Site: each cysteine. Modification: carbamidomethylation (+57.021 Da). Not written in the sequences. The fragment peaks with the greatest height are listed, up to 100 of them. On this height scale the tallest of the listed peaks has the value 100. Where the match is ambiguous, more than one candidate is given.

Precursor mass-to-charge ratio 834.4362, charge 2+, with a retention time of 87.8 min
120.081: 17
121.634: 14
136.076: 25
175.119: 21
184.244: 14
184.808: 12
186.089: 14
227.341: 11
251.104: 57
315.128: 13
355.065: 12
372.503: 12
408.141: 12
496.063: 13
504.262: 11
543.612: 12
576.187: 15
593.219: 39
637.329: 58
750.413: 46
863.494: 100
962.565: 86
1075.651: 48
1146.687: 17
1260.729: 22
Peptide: DYENALVLLGELYR (99%)
PTMs: none
Explained intensity: 82%
Bond coverage: 8 of 13
From protein: DM2 domain-containing protein (ASPBRDRAFT_155725, A0A1L9UG55)
Taxon: Aspergillus brasiliensis
Neutral mass: 1666.858 Da
Residues whose order the peaks leave open: D1-E3, G10-Y13
Explained peaks: 863.494 (y7); 962.565 (y8); 637.329 (y5); 251.104 (a2); 1075.651 (y9); 750.413 (y6); 593.219 (b5); 136.076 (imm Y); 1260.729 (y11); 175.119 (y1); 1146.687 (y10); 576.187 (b5-17); 186.089 (int. NA); 315.128 (int. ENA); 408.141 (b3)

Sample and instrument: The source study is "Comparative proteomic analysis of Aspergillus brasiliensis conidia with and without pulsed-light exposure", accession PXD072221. Sample from Aspergillus brasiliensis CBS 101740. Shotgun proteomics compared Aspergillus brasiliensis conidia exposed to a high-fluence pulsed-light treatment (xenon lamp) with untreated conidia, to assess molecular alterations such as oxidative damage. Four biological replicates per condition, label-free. Recorded for this sample: strain: CBS 101740; material: conidia; treatment: pulsed light; dose: 1.24 J/cm2. The digest was prepared with trypsin. Acquisition instrument: Q Exactive HF.